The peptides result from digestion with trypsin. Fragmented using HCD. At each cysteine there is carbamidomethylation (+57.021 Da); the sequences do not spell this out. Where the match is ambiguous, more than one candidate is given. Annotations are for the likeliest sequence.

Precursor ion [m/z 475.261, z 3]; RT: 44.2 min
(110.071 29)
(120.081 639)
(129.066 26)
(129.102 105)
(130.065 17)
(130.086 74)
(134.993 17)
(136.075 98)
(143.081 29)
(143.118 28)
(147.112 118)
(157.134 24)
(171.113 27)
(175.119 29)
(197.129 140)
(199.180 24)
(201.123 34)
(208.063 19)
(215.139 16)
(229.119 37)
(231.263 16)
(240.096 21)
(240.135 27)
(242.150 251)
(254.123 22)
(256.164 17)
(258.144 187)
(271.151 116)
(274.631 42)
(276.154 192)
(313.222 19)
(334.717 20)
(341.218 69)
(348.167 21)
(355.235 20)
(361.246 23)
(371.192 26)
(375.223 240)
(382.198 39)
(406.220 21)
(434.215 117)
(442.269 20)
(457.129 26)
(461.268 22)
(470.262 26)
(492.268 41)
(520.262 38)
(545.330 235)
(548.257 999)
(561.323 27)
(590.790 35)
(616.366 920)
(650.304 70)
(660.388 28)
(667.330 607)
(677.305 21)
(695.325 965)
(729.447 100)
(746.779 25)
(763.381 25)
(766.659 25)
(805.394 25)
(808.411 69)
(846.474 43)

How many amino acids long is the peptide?
Number of residues: 12.

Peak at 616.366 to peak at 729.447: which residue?
gap=113.081; residue=leucine or isoleucine (L/I); residue mass=113.084

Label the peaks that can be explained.
y1 +K at 147.112 | y2 +E at 276.154 | y3 +V at 375.223 | y5 +AV at 545.330 | y6 +A at 616.366 | y7 +I at 729.447 | b2 +RN at 271.151 | b3 +Y at 434.215 | b4 +N at 548.257 | b4^2+ at 274.631 | b5 +F at 695.325 | b5^2+ at 348.167 | b6 +I at 808.411 | y1-H2O at 129.102 | y1-NH3 at 130.086 | y2-H2O at 258.144 | b2-NH3 at 254.123 | a3 at 406.220 | a4 at 520.262 | a5 at 667.330 | internal AA at 143.081 | internal AV-CO at 143.118 | internal AV at 171.113 | internal VE-CO at 201.123 | internal VE at 229.119 | internal AAV at 242.150 | internal IAA at 256.164 | internal AAVV at 341.218 | internal IAAV at 355.235 | imm. F at 120.081 | imm. Y at 136.075

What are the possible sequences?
{"RNYNFIAAVVEK": "99%"}

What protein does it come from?
Serine protease HTRA4 (HTRA4, P83105), residues 165 to 176.

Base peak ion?
m/z: 548.257 | Ion: b4 | Description: the first 4 residues (RNYN), charge 1+